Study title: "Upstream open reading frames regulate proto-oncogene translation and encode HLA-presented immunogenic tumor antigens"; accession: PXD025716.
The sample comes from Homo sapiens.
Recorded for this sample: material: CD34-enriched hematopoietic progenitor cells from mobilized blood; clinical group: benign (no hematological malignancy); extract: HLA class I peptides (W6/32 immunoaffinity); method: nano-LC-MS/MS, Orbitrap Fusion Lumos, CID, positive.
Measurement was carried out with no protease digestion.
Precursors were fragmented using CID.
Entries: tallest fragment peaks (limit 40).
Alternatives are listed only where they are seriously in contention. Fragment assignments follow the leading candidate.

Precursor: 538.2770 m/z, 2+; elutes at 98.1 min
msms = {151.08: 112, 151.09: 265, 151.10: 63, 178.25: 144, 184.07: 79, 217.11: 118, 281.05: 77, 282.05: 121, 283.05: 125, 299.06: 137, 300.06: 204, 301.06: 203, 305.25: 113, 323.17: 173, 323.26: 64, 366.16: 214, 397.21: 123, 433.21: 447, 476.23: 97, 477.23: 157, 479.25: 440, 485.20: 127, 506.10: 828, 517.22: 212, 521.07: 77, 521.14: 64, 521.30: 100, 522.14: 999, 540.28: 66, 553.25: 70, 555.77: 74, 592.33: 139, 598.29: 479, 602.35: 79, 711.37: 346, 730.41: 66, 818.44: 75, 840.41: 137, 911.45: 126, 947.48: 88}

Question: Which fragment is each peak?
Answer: b4 (485.20), b5 (598.29), b6 (711.37), b7 (840.41), b8 (911.45)

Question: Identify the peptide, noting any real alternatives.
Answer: SYAYILEAF-[-0.9840], 99%

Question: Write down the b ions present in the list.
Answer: b4, b5, b6, b7 and b8.